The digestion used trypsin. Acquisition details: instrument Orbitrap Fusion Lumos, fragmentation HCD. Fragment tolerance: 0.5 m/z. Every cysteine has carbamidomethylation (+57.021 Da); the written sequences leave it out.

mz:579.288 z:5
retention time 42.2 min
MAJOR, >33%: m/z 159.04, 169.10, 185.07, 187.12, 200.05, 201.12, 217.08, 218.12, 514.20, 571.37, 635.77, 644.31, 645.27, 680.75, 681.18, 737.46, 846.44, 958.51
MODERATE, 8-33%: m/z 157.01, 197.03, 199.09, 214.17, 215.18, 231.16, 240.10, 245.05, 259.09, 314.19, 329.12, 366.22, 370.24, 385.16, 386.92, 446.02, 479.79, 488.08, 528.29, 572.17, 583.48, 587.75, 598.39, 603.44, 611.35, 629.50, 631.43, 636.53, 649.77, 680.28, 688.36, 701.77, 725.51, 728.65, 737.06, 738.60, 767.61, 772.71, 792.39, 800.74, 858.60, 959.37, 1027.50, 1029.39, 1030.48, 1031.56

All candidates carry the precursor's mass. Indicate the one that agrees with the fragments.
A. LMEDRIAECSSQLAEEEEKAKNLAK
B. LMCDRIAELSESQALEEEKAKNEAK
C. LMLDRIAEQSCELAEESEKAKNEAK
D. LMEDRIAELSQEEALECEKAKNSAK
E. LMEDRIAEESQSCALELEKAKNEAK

LMEDRIAECSSQLAEEEEKAKNLAK, option A.

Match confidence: 0.99
Marked peaks: y2 218.12, y6 644.31, y7 772.71, y7²⁺ 386.92, y12²⁺ 680.75, y13²⁺ 737.06, b2 245.05, b8 958.51, b8²⁺ 479.79, b10²⁺ 603.44, b13²⁺ 767.61, y2-H2O 200.05, b12-H2O²⁺ 701.77, b15-H2O²⁺ 858.60, a2 217.08, b8 isotope 959.37